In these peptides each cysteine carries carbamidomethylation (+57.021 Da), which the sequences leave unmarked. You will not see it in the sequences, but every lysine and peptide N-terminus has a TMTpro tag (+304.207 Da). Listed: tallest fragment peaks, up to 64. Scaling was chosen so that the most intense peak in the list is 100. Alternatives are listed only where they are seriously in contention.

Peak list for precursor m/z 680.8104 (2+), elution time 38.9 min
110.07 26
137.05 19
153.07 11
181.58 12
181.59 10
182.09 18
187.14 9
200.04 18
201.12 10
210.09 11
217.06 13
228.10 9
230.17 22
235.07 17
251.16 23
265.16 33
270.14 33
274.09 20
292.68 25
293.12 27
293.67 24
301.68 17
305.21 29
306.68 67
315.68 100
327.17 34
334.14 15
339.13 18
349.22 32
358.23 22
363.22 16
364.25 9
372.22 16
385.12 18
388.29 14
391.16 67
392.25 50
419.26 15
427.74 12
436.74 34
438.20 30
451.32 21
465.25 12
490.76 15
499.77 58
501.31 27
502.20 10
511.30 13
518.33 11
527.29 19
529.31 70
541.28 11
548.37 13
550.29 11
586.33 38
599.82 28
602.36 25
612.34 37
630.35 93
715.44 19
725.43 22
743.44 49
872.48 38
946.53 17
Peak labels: 630.35 b3+, 529.31 b2+, 391.16 y4-H3PO4+, 499.77 b7-H3PO4++, 392.25 b1+, 743.44 b4+, 872.48 b5+, 612.34 b3-H2O+, 436.74 b5++, 305.21 cleaved tag, 501.31 a2+, 110.07 immonium H, 602.36 a3+, 725.43 b4-H2O+, 715.44 a4+, 363.22 b4-H2O++, 372.22 b4++, 334.14 y3-H3PO4+, 511.30 b2-H2O+, 427.74 b5-H2O++, 465.25 b6++, 201.12 y2-CH4SO+, 364.25 a1+
Ranking:
1. SHTIEGS(ph)M(ox)V	0.99
Molecular formula: C47[13C]7H91N12[15N]2O22PS
Calculated monoisotopic mass: 1359.6066 Da
Share of listed intensity explained: 45%
Backbone bonds with an ion: 6 of 8
Organism: Plasmodium falciparum
Observed mass: 1359.606 Da
Stretches of unproven order: S7-V9

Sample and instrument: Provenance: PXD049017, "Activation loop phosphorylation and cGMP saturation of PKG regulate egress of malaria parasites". Organism of origin: Plasmodium falciparum 3D7. Sample conditions: strain: 3D7; material: schizonts; treatment: compound 2 for 2 h then washout for 15 min; extract: phosphopeptides (SMOAC TiO2 and Fe-NTA), high pH reversed-phase fraction; tmt mix: PKG-GFP control, pkg T695A and pkg T695E lines (rapamycin treated), 3 biological x 2 technical replicates; fraction: 4. Protease used: trypsin. Instrument: Orbitrap Eclipse (fragmentation by HCD).